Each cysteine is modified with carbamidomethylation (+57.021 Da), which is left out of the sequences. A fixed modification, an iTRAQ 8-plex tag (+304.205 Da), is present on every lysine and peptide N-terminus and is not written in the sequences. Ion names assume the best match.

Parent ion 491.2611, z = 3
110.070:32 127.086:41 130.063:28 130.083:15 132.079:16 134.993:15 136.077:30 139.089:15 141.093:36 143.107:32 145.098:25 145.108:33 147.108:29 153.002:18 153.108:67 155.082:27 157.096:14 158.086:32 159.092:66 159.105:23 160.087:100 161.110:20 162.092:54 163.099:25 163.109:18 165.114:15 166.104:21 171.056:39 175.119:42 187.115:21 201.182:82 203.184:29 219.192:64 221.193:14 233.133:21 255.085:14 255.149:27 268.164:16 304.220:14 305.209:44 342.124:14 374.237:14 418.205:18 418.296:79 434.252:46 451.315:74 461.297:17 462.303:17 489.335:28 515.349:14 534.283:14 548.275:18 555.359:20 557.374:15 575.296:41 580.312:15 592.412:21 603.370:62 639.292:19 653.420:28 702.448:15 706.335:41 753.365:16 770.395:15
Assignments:
ion	m/z
y1	175.119
y5	639.292
b1	418.296
b2	489.335
b3	603.370
b4	702.448
y3-NH3	418.205
y5-CH4SO	575.296
y6-CH4SO	706.335
imm. Y	136.077
Ranked matches: {"LANVMM[+15.9949]GPYR": 0.95, "LANVM[+15.9949]MGPYR": 0.05}
The doubt is over which residue is modified.
Elemental formula: C57[13C]7H106N17[15N]O17S2
Precursor error: -1.0 ppm
Explained intensity: 19%
Bonds covered: 6 of 9
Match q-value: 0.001
Source protein: Vinculin (Vcl, Q64727)
Taxon: Mus musculus
Precursor neutral mass: 1470.761 Da

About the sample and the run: This sample is of Mus musculus origin. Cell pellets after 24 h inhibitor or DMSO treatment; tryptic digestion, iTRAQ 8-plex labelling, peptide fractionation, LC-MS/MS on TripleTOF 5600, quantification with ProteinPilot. The sample: material: cultured fibroblast cells; time: 24 h treatment; medium: DMEM with 10% fetal bovine serum; mixed in run: normal NIH-3T3 and Ras-transformed NIH-3T3 cells treated with vehicle (DMSO), geldanamycin, PU-H71 or pochoxime A. Cleavage enzyme: trypsin. Note that the instrument was TripleTOF 5600.